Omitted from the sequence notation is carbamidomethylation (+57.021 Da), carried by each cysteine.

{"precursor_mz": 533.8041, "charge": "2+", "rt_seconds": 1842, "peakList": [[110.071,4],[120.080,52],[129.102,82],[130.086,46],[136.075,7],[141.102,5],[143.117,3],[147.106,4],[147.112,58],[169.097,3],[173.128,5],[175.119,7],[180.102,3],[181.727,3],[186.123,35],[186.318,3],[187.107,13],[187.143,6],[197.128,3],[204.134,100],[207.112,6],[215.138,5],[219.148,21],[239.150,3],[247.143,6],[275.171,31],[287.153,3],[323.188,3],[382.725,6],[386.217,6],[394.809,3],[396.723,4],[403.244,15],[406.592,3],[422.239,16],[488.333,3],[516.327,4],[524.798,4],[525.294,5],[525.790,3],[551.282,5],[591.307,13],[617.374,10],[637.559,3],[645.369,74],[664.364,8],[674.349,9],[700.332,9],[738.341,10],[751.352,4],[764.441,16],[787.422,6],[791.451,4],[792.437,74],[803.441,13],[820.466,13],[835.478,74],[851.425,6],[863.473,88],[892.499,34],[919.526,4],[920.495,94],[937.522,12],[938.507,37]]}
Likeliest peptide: FVRIEFAGK
P(correct): 99%
PTMs: none
Molecular formula: C51H79N13O12
Theoretical neutral mass: 1065.5971 Da
Share of listed intensity explained: 83%
Bonds covered: 8 of 8
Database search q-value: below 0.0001
Observed mass: 1065.594 Da
Ion assignments:
  120.080 immonium F
  129.102 y1-H2O
  130.086 y1-NH3
  147.112 y1
  186.123 y2-H2O
  187.107 y2-NH3
  204.134 y2
  219.148 a2
  247.143 b2
  275.171 y3
  323.188 b5++
  386.217 b3-NH3
  396.723 b6++
  403.244 b3
  422.239 y4
  488.333 a4
  516.327 b4
  524.798 precursor-H2O++
  525.294 precursor-NH3++
  551.282 y5
  617.374 a5
  645.369 b5
  664.364 y6
  764.441 a6
  792.437 b6
  803.441 y7-NH3
  820.466 y7
  835.478 a7
  863.473 b7
  892.499 a8
  919.526 y8
  920.495 b8

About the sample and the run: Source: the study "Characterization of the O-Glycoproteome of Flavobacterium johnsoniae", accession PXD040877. The sample was prepared from Flavobacterium johnsoniae UW101. The sample: strain: UW101; extract: SDS-PAGE gel bands, trypsin digest. Peptides were produced with trypsin as the protease. Instrument = Orbitrap Fusion Lumos.